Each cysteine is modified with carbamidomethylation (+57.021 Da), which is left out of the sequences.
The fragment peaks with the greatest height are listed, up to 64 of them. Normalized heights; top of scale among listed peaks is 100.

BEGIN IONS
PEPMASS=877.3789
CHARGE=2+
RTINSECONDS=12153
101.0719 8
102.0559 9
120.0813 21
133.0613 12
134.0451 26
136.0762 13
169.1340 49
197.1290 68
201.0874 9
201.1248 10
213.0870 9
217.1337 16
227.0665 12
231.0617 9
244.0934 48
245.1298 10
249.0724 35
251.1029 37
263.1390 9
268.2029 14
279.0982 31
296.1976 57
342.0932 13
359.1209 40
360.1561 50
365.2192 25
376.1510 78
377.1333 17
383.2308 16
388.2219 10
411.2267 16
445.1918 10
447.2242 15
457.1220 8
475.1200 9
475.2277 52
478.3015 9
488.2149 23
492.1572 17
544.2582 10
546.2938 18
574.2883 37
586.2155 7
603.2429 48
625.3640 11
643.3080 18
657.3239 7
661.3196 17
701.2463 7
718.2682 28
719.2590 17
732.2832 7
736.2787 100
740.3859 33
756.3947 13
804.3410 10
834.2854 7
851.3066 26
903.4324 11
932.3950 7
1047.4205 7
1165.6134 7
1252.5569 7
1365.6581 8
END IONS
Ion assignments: {"imm Q": 101.0719, "imm E": 102.0559, "imm F": 120.0813, "y1": 134.0451, "imm Y": 136.0762, "internal PV-CO": 169.1340, "internal PV": 197.1290, "internal SI": 201.1248, "internal DP": 213.0870, "internal PF-CO": 217.1337, "y2-H2O": 231.0617, "internal DQ": 244.0934, "internal PF": 245.1298, "y2": 249.0724, "a2": 251.1029, "b2": 279.0982, "internal PVV": 296.1976, "b3-NH3": 359.1209, "internal DPF": 360.1561, "b3": 376.1510, "y3": 377.1333, "internal PVVS": 383.2308, "internal SIED": 445.1918, "internal PFDQ": 488.2149, "y4": 492.1572, "a5": 546.2938, "b5": 574.2883, "internal PFDQD": 603.2429, "b6-H2O": 643.3080, "b6": 661.3196, "y6-H2O": 718.2682, "y6-NH3": 719.2590, "y6": 736.2787, "b7-H2O": 756.3947, "y7-NH3": 834.2854, "y7": 851.3066}
Likeliest peptide: N(+0.98)YPVVSIEDPFDQDD [near certain]
Monoisotopic mass: 1752.7366 Da; Share of listed intensity explained: 74%; Backbone bonds with an ion: 10 of 14; Source protein: Beta-enolase (ENO3, P13929); Location: 286-300; Organism: Homo sapiens

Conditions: The specimen is from Homo sapiens. Conditions of this sample: material: cell line. Note that fragmentation was by HCD.